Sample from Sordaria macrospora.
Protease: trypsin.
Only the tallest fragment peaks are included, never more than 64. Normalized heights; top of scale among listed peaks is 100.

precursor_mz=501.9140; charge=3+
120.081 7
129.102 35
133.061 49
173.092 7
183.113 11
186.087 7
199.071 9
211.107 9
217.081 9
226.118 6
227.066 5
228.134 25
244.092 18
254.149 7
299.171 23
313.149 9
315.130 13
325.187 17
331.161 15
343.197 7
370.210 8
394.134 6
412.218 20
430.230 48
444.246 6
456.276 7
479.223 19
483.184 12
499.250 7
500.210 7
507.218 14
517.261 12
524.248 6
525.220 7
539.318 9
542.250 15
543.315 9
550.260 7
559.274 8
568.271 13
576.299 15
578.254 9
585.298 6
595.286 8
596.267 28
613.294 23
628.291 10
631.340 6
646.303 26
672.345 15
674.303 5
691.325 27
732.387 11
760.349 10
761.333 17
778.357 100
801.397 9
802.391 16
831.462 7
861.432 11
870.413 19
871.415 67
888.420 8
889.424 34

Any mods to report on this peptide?
No, nothing to report.

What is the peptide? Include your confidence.
LNAAGDAISDKVSEN
Confidence: 99%

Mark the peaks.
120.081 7 n/a
129.102 35 n/a
133.061 49 y1
173.092 7 n/a
183.113 11 n/a
186.087 7 n/a
199.071 9 n/a
211.107 9 b2-NH3
217.081 9 n/a
226.118 6 n/a
227.066 5 n/a
228.134 25 b2
244.092 18 y2-H2O
254.149 7 n/a
299.171 23 b3
313.149 9 SDK-H2O internal
315.130 13 AAGD internal
325.187 17 n/a
331.161 15 SDK internal
343.197 7 DKV internal
370.210 8 b4
394.134 6 n/a
412.218 20 n/a
430.230 48 SDKV internal
444.246 6 ISDK internal
456.276 7 n/a
479.223 19 n/a
483.184 12 n/a
499.250 7 n/a
500.210 7 n/a
507.218 14 n/a
517.261 12 n/a
524.248 6 b6-H2O
525.220 7 n/a
539.318 9 n/a
542.250 15 n/a
543.315 9 n/a
550.260 7 n/a
559.274 8 y5-NH3
568.271 13 n/a
576.299 15 y5
578.254 9 n/a
585.298 6 a7
595.286 8 b7-H2O
596.267 28 b7-NH3
613.294 23 b7
628.291 10 n/a
631.340 6 n/a
646.303 26 n/a
672.345 15 n/a
674.303 5 y6-NH3
691.325 27 y6
732.387 11 n/a
760.349 10 y7-H2O
761.333 17 y7-NH3
778.357 100 y7
801.397 9 n/a
802.391 16 n/a
831.462 7 n/a
861.432 11 n/a
870.413 19 n/a
871.415 67 n/a
888.420 8 n/a
889.424 34 n/a

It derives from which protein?
Glucose-repressible protein (SMACR_02601, A0A8S9A659), residues 42 to 56; number of other genes with the same peptide: 1.

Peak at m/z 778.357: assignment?
For m/z 778.357, the assignment is y7: the last 7 residues (SDKVSEN), charge 1+.